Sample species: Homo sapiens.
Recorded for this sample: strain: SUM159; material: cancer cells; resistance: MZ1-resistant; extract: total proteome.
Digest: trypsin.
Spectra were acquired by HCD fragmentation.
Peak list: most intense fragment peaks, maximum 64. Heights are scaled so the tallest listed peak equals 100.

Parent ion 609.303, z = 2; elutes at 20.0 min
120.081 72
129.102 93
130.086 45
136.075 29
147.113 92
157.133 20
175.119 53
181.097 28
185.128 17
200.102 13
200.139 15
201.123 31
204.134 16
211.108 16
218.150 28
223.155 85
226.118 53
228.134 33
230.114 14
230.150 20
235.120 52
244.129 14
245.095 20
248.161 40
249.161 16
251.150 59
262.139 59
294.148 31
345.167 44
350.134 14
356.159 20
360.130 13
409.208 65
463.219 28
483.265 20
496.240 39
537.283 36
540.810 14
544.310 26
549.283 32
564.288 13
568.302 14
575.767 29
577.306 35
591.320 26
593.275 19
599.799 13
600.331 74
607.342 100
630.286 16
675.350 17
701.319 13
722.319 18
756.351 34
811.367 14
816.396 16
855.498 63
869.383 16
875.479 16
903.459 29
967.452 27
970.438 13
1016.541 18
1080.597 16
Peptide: HIGNPEYLM(ox)K (90%)
Modifications: oxidation on M9; Explained intensity: 28%; Bonds covered: 4 of 9; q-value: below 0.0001; Species: Homo sapiens; Residues the ladder does not order: H1-I2, G3-Y7
Peaks accounted for:
120.081 72 ?
129.102 93 y(1)-H2O
130.086 45 y(1)-NH3
136.075 29 immonium Y
147.113 92 y(1)
157.133 20 ?
175.119 53 ?
181.097 28 ?
185.128 17 ?
200.102 13 ?
200.139 15 ?
201.123 31 ?
204.134 16 ?
211.108 16 ?
218.150 28 ?
223.155 85 a(2)
226.118 53 ?
228.134 33 ?
230.114 14 ?
230.150 20 y(2)-CH4SO
235.120 52 ?
244.129 14 ?
245.095 20 ?
248.161 40 ?
249.161 16 ?
251.150 59 b(2)
262.139 59 ?
294.148 31 y(2)
345.167 44 ?
350.134 14 ?
356.159 20 ?
360.130 13 ?
409.208 65 ?
463.219 28 ?
483.265 20 ?
496.240 39 ?
537.283 36 ?
540.810 14 ?
544.310 26 ?
549.283 32 ?
564.288 13 ?
568.302 14 ?
575.767 29 ?
577.306 35 precursor-CH4SO^2+
591.320 26 ?
593.275 19 ?
599.799 13 ?
600.331 74 ?
607.342 100 ?
630.286 16 ?
675.350 17 ?
701.319 13 ?
722.319 18 ?
756.351 34 ?
811.367 14 b(7)
816.396 16 ?
855.498 63 ?
869.383 16 ?
875.479 16 ?
903.459 29 y(8)-CH4SO
967.452 27 y(8)
970.438 13 ?
1016.541 18 y(9)-CH4SO
1080.597 16 ?